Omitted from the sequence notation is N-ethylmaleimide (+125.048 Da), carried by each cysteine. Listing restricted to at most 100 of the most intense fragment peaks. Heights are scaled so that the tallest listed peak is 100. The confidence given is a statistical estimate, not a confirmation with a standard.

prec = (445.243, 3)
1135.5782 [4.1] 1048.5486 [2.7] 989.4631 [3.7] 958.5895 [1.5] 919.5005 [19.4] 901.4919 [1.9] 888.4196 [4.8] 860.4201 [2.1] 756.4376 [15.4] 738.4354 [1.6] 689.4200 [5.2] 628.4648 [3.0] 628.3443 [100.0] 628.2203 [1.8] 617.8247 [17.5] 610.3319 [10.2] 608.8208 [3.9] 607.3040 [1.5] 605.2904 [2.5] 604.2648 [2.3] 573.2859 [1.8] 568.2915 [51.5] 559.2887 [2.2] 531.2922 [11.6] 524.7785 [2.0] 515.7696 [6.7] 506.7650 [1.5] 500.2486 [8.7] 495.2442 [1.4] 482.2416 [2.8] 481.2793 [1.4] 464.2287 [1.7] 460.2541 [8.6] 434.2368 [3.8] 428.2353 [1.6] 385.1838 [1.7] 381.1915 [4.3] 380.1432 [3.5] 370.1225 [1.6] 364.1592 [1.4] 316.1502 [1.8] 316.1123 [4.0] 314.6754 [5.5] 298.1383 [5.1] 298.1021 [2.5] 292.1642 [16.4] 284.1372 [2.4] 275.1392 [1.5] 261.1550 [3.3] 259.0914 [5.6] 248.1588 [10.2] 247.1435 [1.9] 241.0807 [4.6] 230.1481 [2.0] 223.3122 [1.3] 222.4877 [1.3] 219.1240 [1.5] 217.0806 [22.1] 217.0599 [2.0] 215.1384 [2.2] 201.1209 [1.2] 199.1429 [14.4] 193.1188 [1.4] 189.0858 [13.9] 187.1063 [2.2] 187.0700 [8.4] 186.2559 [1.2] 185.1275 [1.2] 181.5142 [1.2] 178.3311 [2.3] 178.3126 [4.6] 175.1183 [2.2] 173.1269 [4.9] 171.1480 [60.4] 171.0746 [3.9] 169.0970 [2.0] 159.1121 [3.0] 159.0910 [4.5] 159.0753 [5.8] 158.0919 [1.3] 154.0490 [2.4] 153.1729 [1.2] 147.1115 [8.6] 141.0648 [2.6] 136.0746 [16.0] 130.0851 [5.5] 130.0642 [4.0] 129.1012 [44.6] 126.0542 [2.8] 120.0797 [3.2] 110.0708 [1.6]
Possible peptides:
1) VVSEYKPPWTK | 99%
Monoisotopic mass: 1332.7078 Da; Matched intensity: 79%; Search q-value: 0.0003
Annotation:
- y1-H2O, 129.1012
- y1-NH3, 130.0851
- Imm-Y, 136.0746
- y1, 147.1115
- Imm-W, 159.0910
- int. VS-CO, 159.1121
- int. VS-H2O, 169.0970
- a2, 171.1480
- int. VS, 187.1063
- int. SE-CO, 189.0858
- b2, 199.1429
- int. SE, 217.0806
- y2-H2O, 230.1481
- y2, 248.1588
- int. PW, 284.1372
- int. YK, 292.1642
- int. VSE-H2O, 298.1383
- y5 2+, 314.6754
- int. VSE, 316.1502
- int. SEY, 380.1432
- int. PPW, 381.1915
- int. PWT, 385.1838
- y3, 434.2368
- y7 2+, 460.2541
- int. PPWT, 482.2416
- y8-H2O 2+, 515.7696
- y8 2+, 524.7785
- y4, 531.2922
- y9-H2O 2+, 559.2887
- y9 2+, 568.2915
- y10-H2O 2+, 608.8208
- y5-H2O, 610.3319
- y10 2+, 617.8247
- y5, 628.3443
- y6-H2O, 738.4354
- y6, 756.4376
- y7-H2O, 901.4919
- y7, 919.5005
- y8, 1048.5486
- y9, 1135.5782

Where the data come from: Species listed for the study: Yarrowia lipolytica and Rhodotorula toruloides. Sample conditions: strain: IFO0880; material: cells; method: label-free data-dependent acquisition, Orbitrap Fusion Lumos. Digestion enzyme: trypsin. These are HCD spectra.